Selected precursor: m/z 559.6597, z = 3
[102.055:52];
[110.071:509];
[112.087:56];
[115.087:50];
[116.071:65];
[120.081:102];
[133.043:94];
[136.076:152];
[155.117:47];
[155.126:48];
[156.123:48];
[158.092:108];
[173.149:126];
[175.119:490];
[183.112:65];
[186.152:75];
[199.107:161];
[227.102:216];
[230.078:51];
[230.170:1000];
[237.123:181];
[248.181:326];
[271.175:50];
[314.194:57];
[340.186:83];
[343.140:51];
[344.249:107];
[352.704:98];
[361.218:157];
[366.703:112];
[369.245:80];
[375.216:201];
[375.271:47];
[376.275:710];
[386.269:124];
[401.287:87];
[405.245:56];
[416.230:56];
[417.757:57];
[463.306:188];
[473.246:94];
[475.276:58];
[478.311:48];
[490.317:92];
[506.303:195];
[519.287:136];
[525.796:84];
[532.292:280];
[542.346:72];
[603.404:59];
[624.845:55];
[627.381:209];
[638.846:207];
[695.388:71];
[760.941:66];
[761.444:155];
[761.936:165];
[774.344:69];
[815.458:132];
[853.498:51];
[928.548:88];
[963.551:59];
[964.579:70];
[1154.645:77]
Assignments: y1 +R = 175.119, y3 +LL = 401.287, y5 +PE = 627.381, y5 2+ = 314.194, y7 +ST = 815.458, y8 +L = 928.548, y10 +PE = 1154.645, b1 +[TMT6plex]-R = 386.269, b4 2+ +HPE = 375.216, b6 2+ +LS = 475.276, b7 2+ +T = 525.796, b9 2+ +PE = 638.846, b10 2+ +L = 695.388, y1-NH3 = 158.092, y2-NH3 = 271.175, b2-NH3 = 506.303, b4-NH3 2+ = 366.703, int(PEL) = 340.186, imm E = 102.055, imm H = 110.071, imm R-NH3 = 112.087, tag ion = 230.170
Candidate sequences:
* [TMT6plex]-RHPELSTPELLR, 0.99
Modified residues: a TMT 6/10/11-plex tag on the N-terminus | Molecular formula: C71[13C]4H126N21[15N]O21 | Monoisotopic mass: 1675.9572 Da | Error: +0.0 ppm | Species: Canis lupus | Precursor neutral mass: 1675.957 Da

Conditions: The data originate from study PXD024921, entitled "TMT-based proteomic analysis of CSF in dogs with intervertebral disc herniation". This one is from Canis lupus familiaris. The sample: material: cerebrospinal fluid; multiplexed groups: intervertebral disc herniation and healthy control, with pooled internal standard. Digestion of the proteins employed trypsin. Instrument | Q Exactive Plus.